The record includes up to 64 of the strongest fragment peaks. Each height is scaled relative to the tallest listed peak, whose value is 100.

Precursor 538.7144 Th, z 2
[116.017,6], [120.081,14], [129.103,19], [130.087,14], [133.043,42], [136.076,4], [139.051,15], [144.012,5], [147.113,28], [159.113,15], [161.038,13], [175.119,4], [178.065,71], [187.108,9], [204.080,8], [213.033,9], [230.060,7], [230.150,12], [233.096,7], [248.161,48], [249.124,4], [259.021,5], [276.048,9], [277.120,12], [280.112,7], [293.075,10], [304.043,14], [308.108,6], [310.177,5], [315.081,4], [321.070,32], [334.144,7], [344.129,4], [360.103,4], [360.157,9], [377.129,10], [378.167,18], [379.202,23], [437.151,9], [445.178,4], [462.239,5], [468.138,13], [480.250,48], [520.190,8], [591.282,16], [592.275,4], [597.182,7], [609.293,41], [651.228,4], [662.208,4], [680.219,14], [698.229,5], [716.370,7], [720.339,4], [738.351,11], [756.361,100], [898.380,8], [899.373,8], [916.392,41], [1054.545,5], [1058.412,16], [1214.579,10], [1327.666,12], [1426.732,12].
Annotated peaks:
147.113 y1
248.161 y2
379.202 y3
480.250 y4
609.293 y5
756.361 y6
916.392 y7
321.070 b2
468.138 b3
597.182 b4
698.229 b5
129.103 y1-H2O
130.087 y1-NH3
230.150 y2-H2O
462.239 y4-H2O
591.282 y5-H2O
738.351 y6-H2O
898.380 y7-H2O
899.373 y7-NH3
680.219 b5-H2O
133.043 a1
293.075 a2
233.096 int TM
249.124 int FE-CO
277.120 int FE
280.112 int C(+57.02)F-CO
308.108 int C(+57.02)F
334.144 int TMT
360.157 int FET-H2O
378.167 int FET
437.151 int C(+57.02)FE
120.081 imm F
Hits: {"C(+57.02)C(+57.02)FETMTK": 0.99}
Modifications: carbamidomethylation on C1 and carbamidomethylation on C2; Chemical formula: C43H69N11O15S3; Calculated monoisotopic mass: 1075.4137 Da; Precursor mass error: +0.5 ppm; Explained intensity: 67%; Bonds covered: 7 of 7; Source protein: Glutamine synthetase (g.12758, A0A1B6FKB6); Residues: 147-154; Precursor neutral mass: 1075.414 Da

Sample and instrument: Proteolysis: trypsin. Source instrument: Orbitrap Fusion Lumos.